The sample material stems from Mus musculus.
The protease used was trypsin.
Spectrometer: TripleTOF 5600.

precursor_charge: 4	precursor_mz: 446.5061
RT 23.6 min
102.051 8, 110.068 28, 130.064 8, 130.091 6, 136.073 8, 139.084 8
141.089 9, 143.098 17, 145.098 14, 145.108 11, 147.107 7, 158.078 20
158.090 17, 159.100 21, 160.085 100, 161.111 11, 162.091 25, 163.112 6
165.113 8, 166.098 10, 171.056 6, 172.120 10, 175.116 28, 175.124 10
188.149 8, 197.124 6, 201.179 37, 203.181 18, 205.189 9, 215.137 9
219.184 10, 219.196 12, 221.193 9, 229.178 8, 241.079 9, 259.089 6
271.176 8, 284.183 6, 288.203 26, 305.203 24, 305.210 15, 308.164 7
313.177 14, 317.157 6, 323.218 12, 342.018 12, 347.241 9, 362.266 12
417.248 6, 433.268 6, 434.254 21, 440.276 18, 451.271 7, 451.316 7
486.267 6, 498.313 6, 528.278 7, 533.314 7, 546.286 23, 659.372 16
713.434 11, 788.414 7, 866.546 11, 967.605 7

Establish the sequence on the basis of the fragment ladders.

The neutral mass calculated from the precursor m/z 446.5061 and charge 4+ is 1781.995 Da.

y series from the C-terminal end, starting value H2O + H+ (19.018):
y1 175.116: +156.098 = R
y2 288.203: +113.087 = L/I
y3 417.248: +129.045 = E
y4 546.286: +129.038 = E
y5 659.372: +113.086 = L/I
y6 788.414: +129.042 = E
From: last y ion; to: whole peptide (MH+); difference: 994.59 = a gap, not read here

b ladder from the N-terminus, baseline proton = 1.007:
b1 434.254: +433.247 = E with the terminal +304.21
b2 866.546: +432.292 = K(+304.21)

b 866.546 plus y 788.414 differs from the neutral mass plus two protons by 129.05 = E

Peptide match (+304.21)-EK(+304.21)EELEEIR; calc. mass 1781.998 Da. These steps cannot tell L from I.

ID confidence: 0.99
Marked peaks: 175.116: y(1) | 288.203: y(2) | 546.286: y(4) | 434.254: b(1) | 158.090: y(1)-NH3 | 659.372: y(5) | 305.210: intact tag | 866.546: b(2) | 271.176: y(2)-NH3 | 528.278: y(4)-H2O | 788.414: y(6) | 967.605: a(3) | 417.248: y(3)